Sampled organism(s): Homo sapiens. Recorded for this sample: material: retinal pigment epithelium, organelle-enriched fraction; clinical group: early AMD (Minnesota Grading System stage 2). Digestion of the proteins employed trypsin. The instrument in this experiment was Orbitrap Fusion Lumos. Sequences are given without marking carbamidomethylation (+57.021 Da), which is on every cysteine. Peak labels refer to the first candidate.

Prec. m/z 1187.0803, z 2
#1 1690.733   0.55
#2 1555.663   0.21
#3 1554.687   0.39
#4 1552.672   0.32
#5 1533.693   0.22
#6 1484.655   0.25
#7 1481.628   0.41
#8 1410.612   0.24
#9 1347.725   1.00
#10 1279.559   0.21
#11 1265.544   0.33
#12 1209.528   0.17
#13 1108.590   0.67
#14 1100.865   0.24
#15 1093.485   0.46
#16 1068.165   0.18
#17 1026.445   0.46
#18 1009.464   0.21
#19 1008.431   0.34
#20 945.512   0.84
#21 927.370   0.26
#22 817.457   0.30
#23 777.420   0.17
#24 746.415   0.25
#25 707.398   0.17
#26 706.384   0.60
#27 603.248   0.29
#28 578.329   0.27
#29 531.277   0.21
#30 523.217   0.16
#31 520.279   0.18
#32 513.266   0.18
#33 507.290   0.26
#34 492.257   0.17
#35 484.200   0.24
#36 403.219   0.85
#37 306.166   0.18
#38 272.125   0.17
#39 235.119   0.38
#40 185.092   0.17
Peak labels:
y3 +SSL	306.166
y4 +P	403.219
y5 +Q	531.277
y12	1108.590
y15 +PAA	1347.725
b10	927.370
b11 +V	1026.445
y5-H2O	513.266
b6-H2O	523.217
b11-H2O	1008.431
PSS internal	272.125
PEGEA internal	484.200
PAGPAL internal	507.290
PALAQP internal	578.329
Best match: GEEAGPEGEAVPAAPAGPALAQPSSL (toss-up, 60%)
Measured neutral mass: 2372.146 Da